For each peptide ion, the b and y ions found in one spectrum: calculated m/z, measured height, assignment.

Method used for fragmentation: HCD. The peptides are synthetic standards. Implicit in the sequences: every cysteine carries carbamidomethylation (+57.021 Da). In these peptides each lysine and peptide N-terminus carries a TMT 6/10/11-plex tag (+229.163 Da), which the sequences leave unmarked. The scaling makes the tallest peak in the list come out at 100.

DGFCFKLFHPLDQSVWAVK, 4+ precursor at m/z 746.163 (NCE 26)
- (366.734, 17) [y4++]
- (376.276, 41) [y1]
- (475.344, 48) [y2]
- (537.623, 7) [b9+++]
- (546.381, 56) [y3]
- (607.669, 8) [b11+++]
- (646.011, 20) [b12+++]
- (663.868, 5) [b7++]
- (686.395, 15) [y10++]
- (688.697, 27) [b13+++]
- (717.708, 52) [b14+++]
- (732.461, 88) [y4]
- (737.402, 14) [b8++]
- (750.731, 100) [b15+++]
- (805.931, 42) [b9++]
- (812.757, 55) [b16+++]
- (831.529, 9) [y5]
- (836.436, 53) [b17+++]
- (869.459, 20) [b18+++]
- (918.561, 7) [y6]
- (1046.620, 8) [y7]
- (1125.593, 14) [b15++]

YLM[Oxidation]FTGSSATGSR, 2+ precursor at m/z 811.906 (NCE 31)
- (175.119, 33) [y1]
- (393.234, 100) [b1]
- (506.318, 58) [b2]
- (653.353, 17) [b3]
- (722.343, 33) [y8]
- (800.421, 8) [b4]
- (823.390, 25) [y9]
- (970.459, 25) [y10]
- (1117.494, 8) [y11]
- (1230.578, 8) [y12]

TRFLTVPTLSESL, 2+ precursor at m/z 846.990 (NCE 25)
- (219.134, 20) [y2]
- (573.348, 10) [b8++]
- (629.890, 30) [b9++]
- (673.406, 30) [b10++]
- (737.927, 100) [b11++]
- (746.393, 50) [y7]
- (781.443, 80) [b12++]
- (947.588, 40) [b6]

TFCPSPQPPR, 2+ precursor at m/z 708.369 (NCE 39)
- (175.119, 50) [y1]
- (272.172, 13) [y2]
- (331.218, 80) [b1]
- (369.224, 78) [y3]
- (478.286, 53) [b2]
- (594.336, 28) [y5]
- (638.317, 100) [b3]
- (681.368, 8) [y6]
- (735.370, 3) [b4]
- (778.421, 100) [y7]
- (822.402, 67) [b5]
- (938.451, 37) [y8]
- (1047.513, 45) [b7]
- (1085.520, 42) [y9]

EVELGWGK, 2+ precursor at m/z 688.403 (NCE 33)
- (359.213, 100) [b1]
- (376.276, 27) [y1]
- (433.297, 72) [y2]
- (458.281, 49) [b2]
- (587.324, 95) [b3]
- (619.377, 32) [y3]
- (676.398, 95) [y4]
- (700.408, 56) [b4]
- (757.429, 38) [b5]
- (789.482, 46) [y5]
- (918.525, 29) [y6]
- (943.509, 15) [b6]
- (1000.530, 8) [b7]
- (1017.593, 30) [y7]

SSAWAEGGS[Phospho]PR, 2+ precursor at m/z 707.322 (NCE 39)
- (175.119, 52) [y1]
- (272.172, 100) [y2]
- (317.202, 15) [b1]
- (404.234, 17) [b2]
- (475.271, 38) [b3]
- (661.351, 31) [b4]
- (732.388, 19) [b5]
- (861.430, 18) [b6]
- (918.452, 9) [b7]
- (975.473, 5) [b8]

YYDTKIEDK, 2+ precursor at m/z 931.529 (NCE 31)
- (376.276, 100) [y1]
- (393.234, 21) [b1]
- (491.303, 17) [y2]
- (545.847, 3) [y5++]
- (556.297, 10) [b2]
- (565.318, 2) [b5++]
- (596.371, 65) [y6++]
- (620.345, 14) [y3]
- (621.860, 4) [b6++]
- (653.885, 6) [y7++]
- (671.324, 51) [b3]
- (686.382, 6) [b7++]
- (733.429, 11) [y4]
- (735.416, 13) [y8++]
- (743.895, 49) [b8++]
- (772.371, 5) [b4]
- (1090.687, 6) [y5]
- (1129.629, 12) [b5]
- (1191.735, 43) [y6]
- (1242.714, 10) [b6]
- (1306.762, 9) [y7]
- (1371.756, 13) [b7]
- (1469.825, 15) [y8]
- (1486.783, 59) [b8]

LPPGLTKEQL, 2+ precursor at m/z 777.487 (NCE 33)
- (343.254, 89) [b1]
- (440.307, 5) [b2]
- (557.837, 11) [y8++]
- (583.389, 2) [b7++]
- (606.363, 100) [y9++]
- (647.910, 5) [b8++]
- (707.465, 1) [b5]
- (711.940, 4) [b9++]
- (746.461, 6) [y4]
- (847.509, 4) [y5]
- (960.593, 1) [y6]
- (1017.614, 4) [y7]
- (1114.667, 8) [y8]
- (1211.720, 49) [y9]

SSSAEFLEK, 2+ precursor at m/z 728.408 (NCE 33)
- (317.202, 33) [b1]
- (376.276, 100) [y1]
- (404.234, 31) [b2]
- (491.266, 19) [b3]
- (505.318, 45) [y2]
- (562.303, 22) [b4]
- (618.402, 29) [y3]
- (691.346, 72) [b5]
- (765.471, 48) [y4]
- (838.414, 47) [b6]
- (894.513, 19) [y5]
- (951.498, 35) [b7]
- (965.551, 15) [y6]
- (1052.583, 27) [y7]
- (1080.541, 42) [b8]
- (1139.615, 21) [y8]

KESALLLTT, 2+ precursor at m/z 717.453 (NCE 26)
- (221.113, 6) [y2]
- (334.197, 1) [y3]
- (437.774, 3) [b4++]
- (494.316, 18) [b5++]
- (550.858, 64) [b6++]
- (607.400, 100) [b7++]
- (657.924, 74) [b8++]
- (874.540, 3) [b4]
- (987.624, 6) [b5]
- (1100.708, 10) [b6]
- (1213.792, 8) [b7]

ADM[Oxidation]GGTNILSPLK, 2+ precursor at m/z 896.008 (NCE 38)
- (301.207, 23) [b1]
- (376.276, 79) [y1]
- (416.234, 68) [b2]
- (489.360, 6) [y2]
- (563.270, 4) [b3]
- (586.413, 100) [y3]
- (620.291, 2) [b4]
- (673.445, 57) [y4]
- (677.313, 2) [b5]
- (778.360, 2) [b6]
- (786.529, 23) [y5]
- (892.403, 10) [b7]
- (899.613, 5) [y6]
- (1005.487, 7) [b8]
- (1013.656, 7) [y7]
- (1114.703, 2) [y8]
- (1118.571, 4) [b9]
- (1171.725, 2) [y9]
- (1205.603, 3) [b10]
- (1228.746, 4) [y10]

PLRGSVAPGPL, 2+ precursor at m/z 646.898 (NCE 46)
- (132.102, 7) [y1]
- (229.155, 100) [y2]
- (286.176, 24) [y3]
- (370.734, 9) [b5++]
- (383.229, 11) [y4]
- (420.269, 6) [b6++]
- (440.307, 10) [b2]
- (455.787, 11) [b7++]
- (504.314, 6) [b8++]
- (596.408, 5) [b3]
- (740.462, 9) [b5]
- (839.530, 13) [b6]
- (910.567, 12) [b7]
- (1007.620, 3) [b8]
- (1064.641, 4) [b9]